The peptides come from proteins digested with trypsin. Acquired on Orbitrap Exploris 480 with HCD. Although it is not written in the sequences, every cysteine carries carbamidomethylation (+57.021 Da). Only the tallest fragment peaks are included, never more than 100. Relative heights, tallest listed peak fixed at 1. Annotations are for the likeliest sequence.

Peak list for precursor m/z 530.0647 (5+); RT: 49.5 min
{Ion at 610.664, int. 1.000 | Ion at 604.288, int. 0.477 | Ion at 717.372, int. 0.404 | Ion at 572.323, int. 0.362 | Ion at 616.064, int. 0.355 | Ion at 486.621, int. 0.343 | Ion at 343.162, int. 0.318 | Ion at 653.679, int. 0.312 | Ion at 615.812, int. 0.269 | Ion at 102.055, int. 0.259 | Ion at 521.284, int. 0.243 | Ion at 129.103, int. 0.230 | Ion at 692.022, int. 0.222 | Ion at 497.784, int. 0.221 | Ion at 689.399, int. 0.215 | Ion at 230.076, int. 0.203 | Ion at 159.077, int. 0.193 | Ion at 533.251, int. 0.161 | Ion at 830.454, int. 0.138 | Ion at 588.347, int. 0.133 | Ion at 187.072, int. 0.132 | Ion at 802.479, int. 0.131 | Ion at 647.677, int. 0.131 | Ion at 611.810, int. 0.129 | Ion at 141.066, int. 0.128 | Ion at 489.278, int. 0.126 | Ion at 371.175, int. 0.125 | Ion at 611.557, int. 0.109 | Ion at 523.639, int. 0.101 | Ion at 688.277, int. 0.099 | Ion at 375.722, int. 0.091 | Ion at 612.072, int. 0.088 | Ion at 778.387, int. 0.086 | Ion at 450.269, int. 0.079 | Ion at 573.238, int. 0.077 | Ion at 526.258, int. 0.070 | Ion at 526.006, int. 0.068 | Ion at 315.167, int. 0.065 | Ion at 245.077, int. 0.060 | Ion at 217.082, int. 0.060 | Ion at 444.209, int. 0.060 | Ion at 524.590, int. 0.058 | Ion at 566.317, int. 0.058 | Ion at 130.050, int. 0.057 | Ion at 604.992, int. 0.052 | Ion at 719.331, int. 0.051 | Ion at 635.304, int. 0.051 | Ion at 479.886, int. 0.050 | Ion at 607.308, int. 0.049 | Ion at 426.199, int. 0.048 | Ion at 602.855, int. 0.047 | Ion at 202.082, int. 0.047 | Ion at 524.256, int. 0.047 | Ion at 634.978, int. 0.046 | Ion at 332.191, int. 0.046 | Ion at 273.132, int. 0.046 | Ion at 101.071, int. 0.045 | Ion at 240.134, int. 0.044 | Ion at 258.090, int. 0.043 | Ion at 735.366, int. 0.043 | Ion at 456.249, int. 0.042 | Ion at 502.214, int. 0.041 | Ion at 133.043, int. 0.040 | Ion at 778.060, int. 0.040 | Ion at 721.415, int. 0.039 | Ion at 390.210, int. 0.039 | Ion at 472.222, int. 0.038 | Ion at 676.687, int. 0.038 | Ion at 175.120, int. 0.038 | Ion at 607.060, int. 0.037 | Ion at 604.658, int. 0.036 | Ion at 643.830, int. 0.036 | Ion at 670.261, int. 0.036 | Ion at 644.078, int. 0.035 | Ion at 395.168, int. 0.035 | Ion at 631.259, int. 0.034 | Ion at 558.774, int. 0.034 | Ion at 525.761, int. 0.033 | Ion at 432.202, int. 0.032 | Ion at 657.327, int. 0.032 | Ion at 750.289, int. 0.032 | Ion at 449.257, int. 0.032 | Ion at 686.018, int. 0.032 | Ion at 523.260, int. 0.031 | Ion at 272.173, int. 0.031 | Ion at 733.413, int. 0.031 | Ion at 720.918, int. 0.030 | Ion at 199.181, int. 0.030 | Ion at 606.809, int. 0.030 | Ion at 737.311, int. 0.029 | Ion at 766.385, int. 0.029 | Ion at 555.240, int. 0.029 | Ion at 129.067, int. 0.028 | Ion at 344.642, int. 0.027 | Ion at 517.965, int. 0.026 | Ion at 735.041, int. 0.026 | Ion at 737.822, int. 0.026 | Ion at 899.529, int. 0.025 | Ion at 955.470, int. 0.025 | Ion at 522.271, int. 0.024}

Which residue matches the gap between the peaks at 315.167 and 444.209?
The peaks are 129.042 apart, matching glutamate (E) with residue mass 129.043.

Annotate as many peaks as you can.
175.12 is y1, 272.17 is y2, 375.72 is y6++, 449.26 is y7++, 497.78 is y8++, 332.19 is y8+++, 602.86 is y10++, 486.62 is y12+++, 572.32 is y14+++, 610.66 is y15+++, 653.68 is y16+++, 692.02 is y17+++, 735.04 is y18+++, 187.07 is b2, 315.17 is b3, 444.21 is b4, 688.28 is b6, 344.64 is b6++, 733.41 is y6-NH3, 720.92 is y12-NH3++, 426.20 is b4-H2O, 555.24 is b5-H2O, 159.08 is a2, 502.21 is int(KEED), 101.07 is immonium Q, 102.06 is immonium E, 721.42 is y12-NH3++ isotope

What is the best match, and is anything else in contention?
GEKEEDEDEQPRPIPFPRPQPR
Certainty: secure, 99%

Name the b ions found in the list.
b2, b3, b4 and b6.

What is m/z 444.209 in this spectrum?
m/z 444.209: b4, the first 4 residues (GEKE), charge 1+.

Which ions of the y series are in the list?
y1, y2, y6, y7, y8, y10, y12, y14, y15, y16, y17 and y18.